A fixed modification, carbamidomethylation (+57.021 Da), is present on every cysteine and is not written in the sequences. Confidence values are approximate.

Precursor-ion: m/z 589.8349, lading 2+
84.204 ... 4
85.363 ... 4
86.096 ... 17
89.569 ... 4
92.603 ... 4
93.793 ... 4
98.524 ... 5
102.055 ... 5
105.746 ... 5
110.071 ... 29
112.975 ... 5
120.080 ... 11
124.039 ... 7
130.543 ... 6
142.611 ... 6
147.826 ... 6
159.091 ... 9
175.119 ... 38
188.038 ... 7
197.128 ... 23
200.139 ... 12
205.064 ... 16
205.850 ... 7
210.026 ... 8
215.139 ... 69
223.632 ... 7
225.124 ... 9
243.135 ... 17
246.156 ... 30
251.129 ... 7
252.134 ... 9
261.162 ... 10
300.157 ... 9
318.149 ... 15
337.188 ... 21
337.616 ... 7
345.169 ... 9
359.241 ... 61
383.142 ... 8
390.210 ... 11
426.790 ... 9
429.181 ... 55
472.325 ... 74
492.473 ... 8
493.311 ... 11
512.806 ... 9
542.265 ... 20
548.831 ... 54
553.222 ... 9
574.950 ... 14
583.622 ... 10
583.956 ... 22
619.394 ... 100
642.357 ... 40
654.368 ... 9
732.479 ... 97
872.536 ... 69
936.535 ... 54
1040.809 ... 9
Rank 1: ELGM[+15.9949]LFILAR
Estimated probability: 0.99
Bond coverage: 8 of 9
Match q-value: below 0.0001
Observed mass: 1177.655 Da
Residues the ladder does not order: E1-L2
Identified fragments:
- y1, 175.119
- y2, 246.156
- y3, 359.241
- y4, 472.325
- y5, 619.394
- y6, 732.479
- y8, 936.535
- b2, 243.135
- b3, 300.157
- y8-CH4SO, 872.536
- b2-H2O, 225.124
- b4-H2O, 429.181
- b5-H2O, 542.265
- a1, 102.055
- a2, 215.139
- int GM[+15.9949], 205.064
- int LF, 261.162
- int LGM[+15.9949], 318.149
- immonium L/I, 86.096
- immonium F, 120.080

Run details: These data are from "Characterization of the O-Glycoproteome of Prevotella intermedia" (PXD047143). The biological material was derived from Prevotella intermedia ATCC 25611 = DSM 20706. Sample details: strain: ATCC 25611. Protein cleavage by trypsin. Instrument = Orbitrap Fusion Lumos.